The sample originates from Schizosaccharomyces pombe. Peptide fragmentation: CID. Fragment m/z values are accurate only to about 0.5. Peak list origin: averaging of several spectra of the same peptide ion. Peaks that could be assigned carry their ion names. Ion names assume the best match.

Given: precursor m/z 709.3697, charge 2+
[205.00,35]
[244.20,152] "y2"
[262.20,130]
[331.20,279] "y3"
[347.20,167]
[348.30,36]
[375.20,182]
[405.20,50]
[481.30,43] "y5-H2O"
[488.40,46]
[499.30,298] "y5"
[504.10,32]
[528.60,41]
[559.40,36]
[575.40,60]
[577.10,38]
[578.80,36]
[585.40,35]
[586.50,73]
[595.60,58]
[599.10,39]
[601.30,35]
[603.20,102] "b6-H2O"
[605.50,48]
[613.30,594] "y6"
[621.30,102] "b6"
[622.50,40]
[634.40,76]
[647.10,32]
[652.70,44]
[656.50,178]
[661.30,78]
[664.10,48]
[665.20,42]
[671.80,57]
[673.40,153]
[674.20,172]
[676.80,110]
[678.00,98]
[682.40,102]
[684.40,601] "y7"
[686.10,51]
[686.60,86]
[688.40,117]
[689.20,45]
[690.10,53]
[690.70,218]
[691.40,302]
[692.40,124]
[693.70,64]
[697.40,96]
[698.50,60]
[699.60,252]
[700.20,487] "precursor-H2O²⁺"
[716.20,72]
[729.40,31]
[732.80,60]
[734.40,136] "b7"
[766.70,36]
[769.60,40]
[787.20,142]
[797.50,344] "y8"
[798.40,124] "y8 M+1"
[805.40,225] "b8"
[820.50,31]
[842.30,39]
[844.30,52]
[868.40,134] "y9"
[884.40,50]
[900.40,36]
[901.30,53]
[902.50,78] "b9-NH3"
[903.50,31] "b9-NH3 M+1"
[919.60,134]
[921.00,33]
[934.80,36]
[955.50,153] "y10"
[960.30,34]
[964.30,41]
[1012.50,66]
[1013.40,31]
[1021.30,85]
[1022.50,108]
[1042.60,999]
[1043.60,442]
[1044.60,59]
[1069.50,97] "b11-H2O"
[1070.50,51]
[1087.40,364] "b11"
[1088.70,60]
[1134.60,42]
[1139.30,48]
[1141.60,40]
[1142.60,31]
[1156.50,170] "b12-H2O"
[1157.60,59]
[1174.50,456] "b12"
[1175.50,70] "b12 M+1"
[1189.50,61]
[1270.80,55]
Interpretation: LDSFSALANPASPK
P(correct): 0.98
Elemental formula: C63H100N16O21 | Matched intensity: 42% | Backbone bonds with an ion: 8 of 13 | Protein match: General negative regulator of transcription subunit 1 (not1, P87112)